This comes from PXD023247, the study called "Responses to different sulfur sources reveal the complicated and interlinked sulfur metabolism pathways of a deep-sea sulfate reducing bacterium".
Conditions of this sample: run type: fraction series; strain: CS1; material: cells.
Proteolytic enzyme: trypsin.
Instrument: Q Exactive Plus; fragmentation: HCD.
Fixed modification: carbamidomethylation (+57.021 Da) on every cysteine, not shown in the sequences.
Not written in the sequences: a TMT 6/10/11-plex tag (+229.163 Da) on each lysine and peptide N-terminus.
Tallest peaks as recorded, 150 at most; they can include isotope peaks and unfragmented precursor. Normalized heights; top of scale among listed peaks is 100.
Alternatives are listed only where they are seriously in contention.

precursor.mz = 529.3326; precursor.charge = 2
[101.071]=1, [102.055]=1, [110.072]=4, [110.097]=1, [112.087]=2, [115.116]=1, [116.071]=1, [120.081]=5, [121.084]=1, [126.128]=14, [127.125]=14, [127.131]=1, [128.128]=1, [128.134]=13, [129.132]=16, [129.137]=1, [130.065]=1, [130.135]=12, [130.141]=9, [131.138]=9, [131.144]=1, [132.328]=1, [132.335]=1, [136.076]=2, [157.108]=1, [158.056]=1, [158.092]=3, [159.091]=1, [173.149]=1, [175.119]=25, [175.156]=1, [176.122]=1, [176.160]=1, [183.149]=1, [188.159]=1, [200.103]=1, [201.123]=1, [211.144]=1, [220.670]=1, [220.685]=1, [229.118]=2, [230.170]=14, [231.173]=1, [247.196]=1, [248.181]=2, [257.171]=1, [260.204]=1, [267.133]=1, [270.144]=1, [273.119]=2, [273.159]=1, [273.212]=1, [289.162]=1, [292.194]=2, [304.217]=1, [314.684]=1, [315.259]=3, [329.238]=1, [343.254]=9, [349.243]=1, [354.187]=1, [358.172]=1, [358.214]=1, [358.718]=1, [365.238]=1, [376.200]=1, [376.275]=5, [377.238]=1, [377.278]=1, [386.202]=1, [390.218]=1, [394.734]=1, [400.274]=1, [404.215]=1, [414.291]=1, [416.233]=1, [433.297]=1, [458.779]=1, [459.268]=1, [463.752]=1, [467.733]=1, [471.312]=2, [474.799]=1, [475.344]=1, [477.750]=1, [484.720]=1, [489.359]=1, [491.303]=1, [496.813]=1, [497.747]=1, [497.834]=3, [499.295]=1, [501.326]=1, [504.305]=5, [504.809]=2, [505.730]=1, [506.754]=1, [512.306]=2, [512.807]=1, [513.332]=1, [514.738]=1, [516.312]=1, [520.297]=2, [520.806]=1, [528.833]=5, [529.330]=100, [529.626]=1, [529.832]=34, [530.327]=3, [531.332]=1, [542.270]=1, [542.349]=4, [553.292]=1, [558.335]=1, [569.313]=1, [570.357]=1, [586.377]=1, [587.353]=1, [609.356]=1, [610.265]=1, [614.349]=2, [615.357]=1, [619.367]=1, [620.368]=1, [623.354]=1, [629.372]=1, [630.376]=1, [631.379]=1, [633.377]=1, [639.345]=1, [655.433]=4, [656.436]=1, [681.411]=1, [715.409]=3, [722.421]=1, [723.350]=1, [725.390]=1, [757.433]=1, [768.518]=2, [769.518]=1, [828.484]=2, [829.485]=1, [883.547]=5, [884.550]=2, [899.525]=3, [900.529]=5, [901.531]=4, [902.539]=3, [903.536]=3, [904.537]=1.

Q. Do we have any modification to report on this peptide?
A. No.

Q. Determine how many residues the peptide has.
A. Length: 7 residues.

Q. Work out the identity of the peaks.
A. imm. Q 101.071, imm. R-NH3 112.087, reporter 126.128, reporter 127.125, reporter 127.131, reporter 128.128, reporter 128.134, reporter 129.132, reporter 129.137, reporter 130.135, reporter 130.141, reporter 131.138, reporter 131.144, y1-H2O 157.108, y1-NH3 158.092, y1 175.119, y1 isotope 176.122, whole tag 230.170, whole tag isotope 231.173, y2-NH3 273.119, a1 315.259, b1 343.254, y3-NH3 386.202, b2 471.312, y4 516.312, prec++ 529.330, prec++ isotope 529.832, b3 542.349, y5 587.353, b4 655.433, b4 isotope 656.436, y6 715.409, b5 768.518, b5 isotope 769.518, b6 883.547, b6 isotope 884.550

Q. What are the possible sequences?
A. IQAILDR (very strong, 99%)

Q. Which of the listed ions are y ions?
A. y1, y4, y5 and y6.

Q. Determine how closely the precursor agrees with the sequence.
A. Compared with the calculated m/z (529.3320), the error amounts to +1.1 ppm.

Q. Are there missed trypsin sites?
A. Missed sites: 0.

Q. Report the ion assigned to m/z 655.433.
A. The m/z 655.433 peak is b4, meaning the first 4 residues (IQAI), charge 1+.